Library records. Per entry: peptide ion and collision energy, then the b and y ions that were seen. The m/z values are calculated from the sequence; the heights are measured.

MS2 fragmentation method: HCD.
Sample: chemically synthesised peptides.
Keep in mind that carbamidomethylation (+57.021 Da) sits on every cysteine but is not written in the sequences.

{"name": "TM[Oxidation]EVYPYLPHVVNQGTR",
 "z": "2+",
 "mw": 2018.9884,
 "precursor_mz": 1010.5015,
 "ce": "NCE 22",
 "masses": [175.119,249.090,333.188,378.133,477.201,575.290,640.265,674.358,690.873,772.404,821.939,886.460,900.381,1007.538,1013.465,1120.622,1283.686,1346.645,1380.738,1445.713,1543.802],
 "heights": [3,5,3,12,36,4,36,10,18,32,3,5,4,88,34,9,3,10,100,5,29],
 "assignment": ["y1","b2","y3","b3","b4","y5","b5","y6","y12(2+)","y13(2+)","y14(2+)","y15(2+)","b7","y9","b8","y10","y11","b11","y12","b12","y13"]}

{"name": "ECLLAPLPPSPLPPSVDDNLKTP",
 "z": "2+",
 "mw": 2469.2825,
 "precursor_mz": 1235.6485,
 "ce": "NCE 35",
 "masses": [116.071,217.118,290.081,345.213,403.165,516.249,587.286,684.339,797.423,802.394,988.495,1085.547,1182.600,1392.737,1479.769,1576.822,1673.875],
 "heights": [6,11,94,6,100,17,11,7,5,6,12,5,53,6,7,5,20],
 "assignment": ["y1","y2","b2","y3","b3","b4","b5","b6","b7","y7","y9","y10","y11","y13","y14","y15","y16"]}

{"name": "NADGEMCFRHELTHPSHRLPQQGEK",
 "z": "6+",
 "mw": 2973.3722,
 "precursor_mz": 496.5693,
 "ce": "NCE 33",
 "masses": [147.113,186.087,333.177,343.677,358.136,364.868,393.879,426.230,461.235,471.916,543.294,546.799,589.294,590.315,638.841,686.347,707.371,757.895,786.394],
 "heights": [34,13,12,3,15,5,4,100,17,11,5,39,4,81,90,11,5,5,10],
 "assignment": ["y1","b2","y3","y6(2+)","b4","y9(3+)","y10(3+)","y11(3+)","y4","y12(3+)","y14(3+)","y9(2+)","y5","y10(2+)","y11(2+)","y6","y12(2+)","y13(2+)","y19(3+)"]}

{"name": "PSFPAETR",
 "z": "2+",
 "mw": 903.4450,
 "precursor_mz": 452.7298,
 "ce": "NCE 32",
 "masses": [175.119,185.092,276.167,287.153,332.160,360.687,405.209,476.246,573.299,720.367,807.400],
 "heights": [6,31,22,17,2,4,2,9,100,31,54],
 "assignment": ["y1","b2","y2","y5(2+)","b3","y6(2+)","y3","y4","y5","y6","y7"]}

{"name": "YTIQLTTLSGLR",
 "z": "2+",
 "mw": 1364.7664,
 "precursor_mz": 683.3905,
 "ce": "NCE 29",
 "masses": [175.119,265.118,288.203,345.224,374.222,378.202,430.764,432.257,494.793,506.261,545.341,551.335,601.859,619.345,646.388,720.393,747.436,860.520,988.579,1101.663,1202.710],
 "heights": [6,37,1,10,1,4,1,22,5,16,16,8,1,5,34,1,100,92,77,28,5],
 "assignment": ["y1","b2","y2","y3","y7(2+)","b3","y8(2+)","y4","y9(2+)","b4","y5","y10(2+)","y11(2+)","b5","y6","b6","y7","y8","y9","y10","y11"]}

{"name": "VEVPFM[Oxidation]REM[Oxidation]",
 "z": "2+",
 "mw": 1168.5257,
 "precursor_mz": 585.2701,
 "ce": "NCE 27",
 "masses": [166.053,229.118,328.187,421.680,451.197,471.215,598.232,745.301,842.354,941.422],
 "heights": [28,83,15,75,2,33,3,6,100,15],
 "assignment": ["y1","b2","b3","y6(2+)","y3","y7(2+)","y4","y5","y6","y7"]}

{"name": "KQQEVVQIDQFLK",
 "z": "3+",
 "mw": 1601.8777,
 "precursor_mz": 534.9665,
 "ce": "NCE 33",
 "masses": [147.113,257.161,257.635,260.197,307.169,356.703,382.221,385.219,407.265,420.732,446.250,495.785,514.262,534.788,535.324,613.330,650.351,712.399,763.435,840.457,891.493,953.541,990.562,1196.627],
 "heights": [15,4,6,12,7,4,2,8,14,1,2,1,52,1,18,100,55,37,65,16,40,1,9,1],
 "assignment": ["y1","b2","b4(2+)","y2","b5(2+)","b6(2+)","y6(2+)","b3","y3","b7(2+)","y7(2+)","y8(2+)","b4","b9(2+)","y4","b5","y5","b6","y6","b7","y7","b8","y8","b10"]}

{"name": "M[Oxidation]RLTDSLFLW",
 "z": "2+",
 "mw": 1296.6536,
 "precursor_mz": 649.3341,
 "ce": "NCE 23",
 "masses": [205.097,304.144,318.181,360.671,417.213,465.250,490.747,518.276,547.289,578.334,633.302,665.366,720.334,780.393,833.419,980.487,994.524,1093.571],
 "heights": [56,1,50,1,9,7,51,1,33,1,3,1,3,1,38,100,1,75],
 "assignment": ["y1","b2","y2","b6(2+)","b7(2+)","y3","b8(2+)","b4","b9(2+)","y4","b5","y5","b6","y6","b7","b8","y8","b9"]}

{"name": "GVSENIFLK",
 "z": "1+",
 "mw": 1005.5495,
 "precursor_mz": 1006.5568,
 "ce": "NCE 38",
 "masses": [147.113,157.097,244.129,260.197,373.172,407.265,487.215,520.349,600.299,634.392,747.367,763.435,850.467],
 "heights": [95,59,65,82,25,100,40,26,45,9,6,4,5],
 "assignment": ["y1","b2","b3","y2","b4","y3","b5","y4","b6","y5","b7","y6","y7"]}

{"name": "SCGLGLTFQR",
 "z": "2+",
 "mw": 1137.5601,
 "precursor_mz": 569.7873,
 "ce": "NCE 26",
 "masses": [175.119,248.070,303.178,305.091,418.175,450.246,475.197,526.271,551.294,588.281,664.378,689.329,721.399,834.483,891.505],
 "heights": [5,39,4,44,11,16,2,12,39,4,14,1,100,19,99],
 "assignment": ["y1","b2","y2","b3","b4","y3","b5","y9(2+)","y4","b6","y5","b7","y6","y7","y8"]}

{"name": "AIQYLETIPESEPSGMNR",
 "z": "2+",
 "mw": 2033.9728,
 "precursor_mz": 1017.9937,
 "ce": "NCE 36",
 "masses": [175.119,185.128,313.187,476.250,589.334,661.309,790.351,877.383,1006.426,1103.479,1216.563,1317.610,1446.653,1559.737,1722.800],
 "heights": [6,13,36,15,4,39,3,16,3,100,6,10,11,4,5],
 "assignment": ["y1","b2","b3","b4","b5","y6","y7","y8","y9","y10","y11","y12","y13","y14","y15"]}

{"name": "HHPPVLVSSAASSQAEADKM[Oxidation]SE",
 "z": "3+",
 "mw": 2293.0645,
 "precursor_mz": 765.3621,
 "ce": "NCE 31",
 "masses": [148.060,235.092,275.125,284.653,341.195,382.128,390.729,434.245,477.761,510.223,513.280,548.799,568.299,592.315,625.250,635.831,681.383,696.287,699.860,735.378,780.452,799.900,825.329,835.418,892.932,896.367,954.516,956.979,1010.481,1024.425,1025.553,1096.590,1111.457,1198.489,1269.526],
 "heights": [23,32,100,10,32,16,52,31,16,29,23,38,21,23,28,7,57,39,13,17,29,13,30,6,9,54,7,8,14,8,16,26,18,23,20],
 "assignment": ["y1","y2","b2","b5(2+)","b6(2+)","y3","b7(2+)","b8(2+)","b9(2+)","y4","b10(2+)","b11(2+)","b5","b12(2+)","y5","b13(2+)","b6","y6","b14(2+)","b15(2+)","b7","b16(2+)","y7","b17(2+)","b18(2+)","y8","b9","b19(2+)","y20(2+)","y9","b10","b11","y10","y11","y12"]}